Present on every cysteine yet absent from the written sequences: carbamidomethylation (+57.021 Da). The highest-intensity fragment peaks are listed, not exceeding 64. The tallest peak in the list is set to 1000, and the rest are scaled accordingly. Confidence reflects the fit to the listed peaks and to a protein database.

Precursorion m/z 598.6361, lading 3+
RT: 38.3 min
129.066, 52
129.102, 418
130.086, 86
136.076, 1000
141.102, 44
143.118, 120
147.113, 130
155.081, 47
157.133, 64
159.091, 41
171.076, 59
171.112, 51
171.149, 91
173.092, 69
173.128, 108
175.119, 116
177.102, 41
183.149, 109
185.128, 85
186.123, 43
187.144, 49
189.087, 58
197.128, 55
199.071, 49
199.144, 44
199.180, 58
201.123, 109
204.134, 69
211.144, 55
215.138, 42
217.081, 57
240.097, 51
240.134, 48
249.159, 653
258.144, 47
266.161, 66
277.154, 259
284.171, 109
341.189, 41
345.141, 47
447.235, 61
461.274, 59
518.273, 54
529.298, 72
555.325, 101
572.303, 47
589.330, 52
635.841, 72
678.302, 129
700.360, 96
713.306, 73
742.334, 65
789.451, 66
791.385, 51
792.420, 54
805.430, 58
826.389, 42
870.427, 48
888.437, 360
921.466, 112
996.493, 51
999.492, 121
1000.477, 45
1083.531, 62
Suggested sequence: YLIATSEQPICAYHK, 0.99
Elemental formula: C81H124N20O24S
Matched intensity: 63%
Bond coverage: 9 of 14
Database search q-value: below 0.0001
Organism: Phaeodactylum tricornutum
Measured neutral mass: 1792.886 Da
Residues whose order the peaks leave open: Y1-L2, I3-A4, T5-Q8
Fragment matches: y1-H2O = 129.102 | y1-NH3 = 130.086 | Y immonium = 136.076 | y1 = 147.113 | internal-AT-H2O = 155.081 | internal-IA-CO = 157.133 | internal-TS-H2O = 171.076 | internal-AT = 173.092 | internal-PI-CO = 183.149 | internal-IA = 185.128 | internal-TS = 189.087 | internal-SE-H2O = 199.071 | internal-PI = 211.144 | internal-SE = 217.081 | a2 = 249.159 | y2-H2O = 266.161 | b2 = 277.154 | y2 = 284.171 | internal-SEQ = 345.141 | y3 = 447.235 | b4 = 461.274 | y4 = 518.273 | y5 = 678.302 | internal-PICAYH = 742.334 | y6 = 791.385 | y7 = 888.437

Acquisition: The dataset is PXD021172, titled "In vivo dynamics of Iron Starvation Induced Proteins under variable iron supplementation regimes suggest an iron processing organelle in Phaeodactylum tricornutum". The sample analysed here came from Phaeodactylum tricornutum. Experimental condition: material: cells. The sample was digested using trypsin. Spectra from Q Exactive Plus.